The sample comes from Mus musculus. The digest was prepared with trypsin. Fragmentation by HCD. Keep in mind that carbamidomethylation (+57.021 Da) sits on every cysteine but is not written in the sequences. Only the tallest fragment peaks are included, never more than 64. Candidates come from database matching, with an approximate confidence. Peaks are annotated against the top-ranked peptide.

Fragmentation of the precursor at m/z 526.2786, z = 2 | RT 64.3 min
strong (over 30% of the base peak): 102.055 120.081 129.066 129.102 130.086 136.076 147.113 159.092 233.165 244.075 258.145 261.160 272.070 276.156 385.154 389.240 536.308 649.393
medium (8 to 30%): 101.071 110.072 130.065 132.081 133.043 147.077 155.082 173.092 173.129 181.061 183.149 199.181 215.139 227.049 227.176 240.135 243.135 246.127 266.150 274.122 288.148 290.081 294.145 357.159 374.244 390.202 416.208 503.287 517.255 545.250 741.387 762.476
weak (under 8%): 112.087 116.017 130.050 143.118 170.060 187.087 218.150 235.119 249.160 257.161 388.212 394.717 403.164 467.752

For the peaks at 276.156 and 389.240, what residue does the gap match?
Between the peaks lies a gap of 113.084, matching leucine or isoleucine (L/I), for which the residue mass is 113.084.

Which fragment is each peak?
y1 (147.113), y2 (276.156), y3 (389.240), y4 (536.308), y5 (649.393), y6 (762.476), b2 (290.081), b3 (403.164), y1-H2O (129.102), y1-NH3 (130.086), y2-H2O (258.145), b2-H2O (272.070), b3-H2O (385.154), a1 (102.055), int. LL-CO (199.181), int. LE-CO (215.139), int. LL (227.176), int. LF-CO (233.165), int. LE (243.135), int. CL-CO (246.127), int. LF (261.160), int. CL (274.122), int. LLF (374.244), int. FLE (390.202), int. LFLE (503.287), imm F (120.081), imm C(cam) (133.043)

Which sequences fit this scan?
1. ECLLFLEK | secure

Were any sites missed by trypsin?
No missed cleavages.

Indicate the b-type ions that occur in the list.
b2 and b3.